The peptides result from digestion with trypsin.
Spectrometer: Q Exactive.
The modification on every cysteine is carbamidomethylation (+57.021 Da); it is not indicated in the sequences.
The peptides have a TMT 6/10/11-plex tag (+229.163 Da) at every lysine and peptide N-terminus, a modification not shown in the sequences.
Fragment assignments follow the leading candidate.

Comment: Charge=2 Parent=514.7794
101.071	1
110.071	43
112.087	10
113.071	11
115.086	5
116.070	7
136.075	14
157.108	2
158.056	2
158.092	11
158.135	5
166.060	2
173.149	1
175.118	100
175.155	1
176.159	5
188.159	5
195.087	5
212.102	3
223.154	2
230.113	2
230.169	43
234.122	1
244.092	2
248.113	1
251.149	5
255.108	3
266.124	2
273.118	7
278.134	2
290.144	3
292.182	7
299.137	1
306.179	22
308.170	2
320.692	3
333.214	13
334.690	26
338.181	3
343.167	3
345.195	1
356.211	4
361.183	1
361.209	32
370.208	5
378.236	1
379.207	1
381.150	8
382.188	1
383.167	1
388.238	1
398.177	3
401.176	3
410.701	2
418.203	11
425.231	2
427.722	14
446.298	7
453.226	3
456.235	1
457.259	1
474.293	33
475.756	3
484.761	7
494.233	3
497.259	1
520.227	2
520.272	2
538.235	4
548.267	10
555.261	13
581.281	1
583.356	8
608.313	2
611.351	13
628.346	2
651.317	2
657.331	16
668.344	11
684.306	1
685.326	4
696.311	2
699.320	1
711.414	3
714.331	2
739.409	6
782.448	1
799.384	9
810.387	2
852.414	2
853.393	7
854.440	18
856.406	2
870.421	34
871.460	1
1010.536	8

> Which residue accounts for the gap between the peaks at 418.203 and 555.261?
Between the peaks lies a gap of 137.058, matching histidine (H), for which the residue mass is 137.059.

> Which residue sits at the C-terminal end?
The residue is arginine (R).

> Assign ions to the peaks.
175.118	y1
290.144	y2
361.183	y3
418.203	y4
555.261	y5
278.134	y5 2+
668.344	y6
361.209	b1
474.293	b2
611.351	b3
334.690	b4 2+
739.409	b5
370.208	b5 2+
854.440	b6
427.722	b6 2+
157.108	y1-H2O
158.092	y1-NH3
273.118	y2-NH3
343.167	y3-H2O
401.176	y4-NH3
538.235	y5-NH3
651.317	y6-NH3
333.214	a1
446.298	a2
583.356	a3
711.414	a5
195.087	internal-HG
223.154	internal-LH-CO
244.092	internal-GAD
251.149	internal-LH
266.124	internal-HGA
308.170	internal-LHG
379.207	internal-LHGA
381.150	internal-HGAD
110.071	immonium H
112.087	immonium R-NH3
230.169	cleaved tag

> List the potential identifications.
  MLHGADR [99%]

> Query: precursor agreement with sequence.
Referenced to the computed m/z of 514.7791, the error is +0.6 ppm.

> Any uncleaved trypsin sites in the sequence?
The peptide contains none.

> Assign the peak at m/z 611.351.
m/z 611.351 is labelled b3, which refers to the first 3 residues (MLH), charge 1+.